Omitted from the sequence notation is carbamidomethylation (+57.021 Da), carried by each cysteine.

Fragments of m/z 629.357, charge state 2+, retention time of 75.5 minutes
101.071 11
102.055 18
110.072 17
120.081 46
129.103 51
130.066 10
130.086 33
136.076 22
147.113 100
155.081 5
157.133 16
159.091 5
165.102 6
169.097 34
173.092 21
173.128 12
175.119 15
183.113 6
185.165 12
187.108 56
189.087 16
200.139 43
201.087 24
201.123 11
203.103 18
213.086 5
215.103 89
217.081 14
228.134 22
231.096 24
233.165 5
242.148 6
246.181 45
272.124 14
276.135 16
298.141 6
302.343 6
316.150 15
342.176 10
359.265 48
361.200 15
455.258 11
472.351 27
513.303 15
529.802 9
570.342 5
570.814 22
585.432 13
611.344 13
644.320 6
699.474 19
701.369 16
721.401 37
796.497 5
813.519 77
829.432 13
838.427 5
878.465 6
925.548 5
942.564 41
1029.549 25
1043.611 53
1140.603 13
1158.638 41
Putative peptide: VDTENNLLLVK (confident, 99%)
Mods: none; Formula: C55H96N14O19; Calculated mass: 1256.6976 Da; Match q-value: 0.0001
Labelled peaks:
ion	m/z
y1	147.113
b2	215.103
y7	813.519
a2	187.108
y9	1043.611
y1-H2O	129.103
y3	359.265
y2	246.181
int(NL-CO)	200.139
y10	1158.638
y8	942.564
y1-NH3	130.086
y4	472.351
int(TE)	231.096
int(NL)	228.134
y10-H2O^2	570.814
y6	699.474
imm E	102.055
int(TE-CO)	203.103
int(DT-CO)	189.087
y9-H2O^2	513.303
b3	316.150
int(DT)	217.081
y5	585.432
int(NNLL)	455.258
int(NNL)	342.176
b3-H2O	298.141
int(TE-H2O)	213.086
y7-NH3	796.497

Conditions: Digestion: trypsin.